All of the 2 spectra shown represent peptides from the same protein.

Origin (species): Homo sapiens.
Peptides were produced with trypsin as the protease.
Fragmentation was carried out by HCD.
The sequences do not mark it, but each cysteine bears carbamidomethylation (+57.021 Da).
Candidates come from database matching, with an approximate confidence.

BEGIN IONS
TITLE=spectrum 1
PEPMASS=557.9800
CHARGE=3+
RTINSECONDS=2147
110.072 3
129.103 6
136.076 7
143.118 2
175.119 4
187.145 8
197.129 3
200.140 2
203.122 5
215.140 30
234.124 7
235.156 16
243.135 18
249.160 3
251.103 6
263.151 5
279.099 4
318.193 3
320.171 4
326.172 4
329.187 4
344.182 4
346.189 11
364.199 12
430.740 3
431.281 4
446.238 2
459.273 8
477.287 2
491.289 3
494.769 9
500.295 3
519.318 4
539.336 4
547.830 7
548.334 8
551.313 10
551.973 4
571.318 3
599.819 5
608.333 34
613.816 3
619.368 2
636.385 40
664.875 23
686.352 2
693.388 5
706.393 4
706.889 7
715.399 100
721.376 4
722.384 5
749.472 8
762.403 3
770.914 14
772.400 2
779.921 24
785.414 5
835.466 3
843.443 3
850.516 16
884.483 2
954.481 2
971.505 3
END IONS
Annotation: 175.119 is y1, 215.140 is a2, 243.135 is b2, 326.172 is b3-H2O, 344.182 is b3, 430.740 is y7++, 494.769 is y8++, 551.313 is y9++, 551.973 is parent-H2O+++, 599.819 is y10-NH3++, 608.333 is y10++, 664.875 is y11++, 706.393 is y12-H2O++, 706.889 is y12-NH3++, 715.399 is y12++, 770.914 is y13-H2O++, 779.921 is y13++, 843.443 is y7-NH3, 971.505 is y8-NH3
Sequence: LETLNLQNNRLTSR
Reliability: firm, 99%
Lower-ranked matches: none close

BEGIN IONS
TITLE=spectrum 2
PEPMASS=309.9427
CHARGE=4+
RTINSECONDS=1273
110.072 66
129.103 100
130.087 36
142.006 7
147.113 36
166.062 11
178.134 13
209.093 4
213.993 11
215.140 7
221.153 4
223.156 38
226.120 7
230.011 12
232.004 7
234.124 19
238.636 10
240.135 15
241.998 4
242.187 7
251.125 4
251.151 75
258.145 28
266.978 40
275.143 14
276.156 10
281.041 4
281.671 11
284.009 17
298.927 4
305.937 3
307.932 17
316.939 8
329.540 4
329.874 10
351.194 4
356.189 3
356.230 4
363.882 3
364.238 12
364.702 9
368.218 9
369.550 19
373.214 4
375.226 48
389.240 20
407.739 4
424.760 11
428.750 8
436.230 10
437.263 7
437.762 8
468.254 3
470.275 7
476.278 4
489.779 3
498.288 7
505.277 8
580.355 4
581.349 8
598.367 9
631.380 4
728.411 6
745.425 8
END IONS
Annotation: 110.072 is imm. H, 129.103 is y1-H2O, 130.087 is y1-NH3, 147.113 is y1, 223.156 is a2, 242.187 is internal LK, 251.151 is b2, 258.145 is y2-H2O, 276.156 is y2, 281.671 is y9++++, 329.540 is y8+++, 356.230 is internal LKN, 364.238 is b3, 364.702 is y6-NH3++, 373.214 is y6++, 375.226 is y9+++, 389.240 is y3, 424.760 is b7++, 428.750 is y7-NH3++, 437.263 is y7++, 470.275 is internal LKNN, 631.380 is y5, 745.425 is y6
Sequence: LHLKNNKLEK
Reliability: firm, 99%
Lower-ranked matches: none close

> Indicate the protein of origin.
Podocan (PODN, Q7Z5L7).

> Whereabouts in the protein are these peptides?
LETLNLQNNRLTSR (122-135), LHLKNNKLEK (243-252).

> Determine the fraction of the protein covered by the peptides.
The coverage comes to 24 of 613 residues, or 4%.